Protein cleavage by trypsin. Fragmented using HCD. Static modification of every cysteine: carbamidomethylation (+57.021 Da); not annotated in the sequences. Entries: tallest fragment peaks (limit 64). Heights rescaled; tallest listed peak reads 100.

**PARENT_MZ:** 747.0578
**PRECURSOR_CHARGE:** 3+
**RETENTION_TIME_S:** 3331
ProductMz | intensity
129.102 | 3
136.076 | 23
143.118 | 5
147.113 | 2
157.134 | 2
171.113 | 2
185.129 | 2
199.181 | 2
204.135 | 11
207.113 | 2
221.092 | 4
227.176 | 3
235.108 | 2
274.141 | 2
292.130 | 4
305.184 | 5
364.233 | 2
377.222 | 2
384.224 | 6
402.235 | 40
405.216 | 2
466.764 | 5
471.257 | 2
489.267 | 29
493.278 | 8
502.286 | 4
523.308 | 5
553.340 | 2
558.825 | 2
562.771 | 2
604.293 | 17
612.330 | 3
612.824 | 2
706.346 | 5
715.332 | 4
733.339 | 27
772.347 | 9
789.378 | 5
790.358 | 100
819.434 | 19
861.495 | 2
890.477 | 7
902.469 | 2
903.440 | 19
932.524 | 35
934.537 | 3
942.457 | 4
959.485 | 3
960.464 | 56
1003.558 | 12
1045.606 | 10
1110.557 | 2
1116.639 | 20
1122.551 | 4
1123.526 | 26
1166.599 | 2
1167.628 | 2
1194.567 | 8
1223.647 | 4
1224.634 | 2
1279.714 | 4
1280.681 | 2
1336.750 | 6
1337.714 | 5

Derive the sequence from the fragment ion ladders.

The precursor m/z of 747.0578 at charge 3+ translates to a neutral mass of 2238.152 Da.

The y series goes from the C-terminus, and its starting value is water plus a proton (19.018):
y1 147.113: +128.095 = K
y2 204.135: +57.022 = G
y3 305.184: +101.049 = T
y4 402.235: +97.051 = P
y5 489.267: +87.032 = S
y6 604.293: +115.026 = D
y7 733.339: +129.046 = a mass that would fit E
y8 790.358: +57.019 = G
y9 903.440: +113.082 = L/I
y10 960.464: +57.024 = G
y11 1123.526: +163.062 = Y
y12 1194.567: +71.041 = A
From the last y ion to the whole peptide (MH+): 1044.59 = an unread stretch

b series, N-terminal end first, starting from the mass of a proton (1.007):
b2 227.176: +226.169 = a mass that would fit L/I + L/I
b3 364.233: +137.057 = H
b4 493.278: +129.045 = E
b? 819.434: +326.156 = an unread stretch
b? 932.524: +113.090 = L/I
b? 1045.606: +113.082 = L/I
b? 1116.639: +71.033 = A
b? 1279.714: +163.075 = Y

Result: [226.169]HE[326.156]LLAYGLG[129.046]DSPTGK, incomplete where a mass is shown. Read L as L or I.

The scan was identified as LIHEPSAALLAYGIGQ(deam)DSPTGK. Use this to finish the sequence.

- LI: calculated 226.168, observed 226.169
- PSAA: calculated 326.159, observed 326.156
- Q(deam): calculated 129.043, observed 129.046
The peptide's calculated mass is 2238.153 Da.

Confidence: 99%
Ion assignments: y1 +K = 147.113; y2 +G = 204.135; y3 +T = 305.184; y4 +P = 402.235; y5 +S = 489.267; y6 +D = 604.293; y7 +Q(deam) = 733.339; y8 +G = 790.358; y9 +I = 903.440; y10 +G = 960.464; y11 +Y = 1123.526; y12 +A = 1194.567; b2 +LI = 227.176; b3 +H = 364.233; b4 +E = 493.278; b8 = 819.434; b9 +L = 932.524; b9 2+ = 466.764; b10 +L = 1045.606; b10 2+ = 523.308; b11 +A = 1116.639; b11 2+ = 558.825; b12 +Y = 1279.714; y1-H2O = 129.102; y4-H2O = 384.224; y5-H2O = 471.257; y7-H2O = 715.332; y8-H2O = 772.347; y10-H2O = 942.457; b19-NH3 2+ = 959.485; a2 = 199.181; internal-GI-CO = 143.118; internal-AL-CO = 157.134; internal-GI = 171.113; internal-AL = 185.129; internal-AY-CO = 207.113; internal-YG = 221.092; internal-AY = 235.108; internal-AYG = 292.130; internal-LAYG = 405.216; imm. Y = 136.076